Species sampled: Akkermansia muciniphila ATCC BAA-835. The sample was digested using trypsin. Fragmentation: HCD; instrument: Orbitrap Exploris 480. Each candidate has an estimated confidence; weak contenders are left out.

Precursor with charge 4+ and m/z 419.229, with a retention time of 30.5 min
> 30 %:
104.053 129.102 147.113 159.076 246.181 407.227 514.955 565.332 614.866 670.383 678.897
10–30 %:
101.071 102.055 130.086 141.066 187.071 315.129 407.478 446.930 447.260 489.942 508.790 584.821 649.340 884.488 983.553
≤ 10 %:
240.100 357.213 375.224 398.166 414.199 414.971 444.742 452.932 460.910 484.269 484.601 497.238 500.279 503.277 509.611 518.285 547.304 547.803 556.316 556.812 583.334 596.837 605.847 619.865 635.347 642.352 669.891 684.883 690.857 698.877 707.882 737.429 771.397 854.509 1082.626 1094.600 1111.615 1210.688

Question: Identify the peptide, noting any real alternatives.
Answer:
  MGEQVLKRLEDEVK, 0.99

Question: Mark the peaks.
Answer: 147.113 y1+, 246.181 y2+, 375.224 y3+, 444.742 y7++, 508.790 y8++, 565.332 y9++, 614.866 y10++, 678.897 y11++, 452.932 y11+++, 514.955 y13+++, 129.102 y1-H2O+, 130.086 y1-NH3+, 357.213 y3-H2O+, 500.279 y8-NH3++, 669.891 y11-H2O++, 670.383 y11-NH3++, 414.971 precursor-NH3++++, 159.076 int. GE-CO, 187.071 int. GE, 315.129 int. GEQ, 414.199 int. GEQV, 101.071 immonium Q, 102.055 immonium E, 104.053 immonium M

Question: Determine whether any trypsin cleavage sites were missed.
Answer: The count is 2, after K7 and R8.

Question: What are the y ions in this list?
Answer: y1, y2, y3, y7, y8, y9, y10, y11 and y13.

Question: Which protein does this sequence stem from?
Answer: Phosphoenolpyruvate carboxykinase [GTP] (pckG, B2URF0), residues 151 to 164.

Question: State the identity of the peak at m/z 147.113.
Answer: m/z 147.113 is due to y1+, that is, the last residue (K), charge 1+.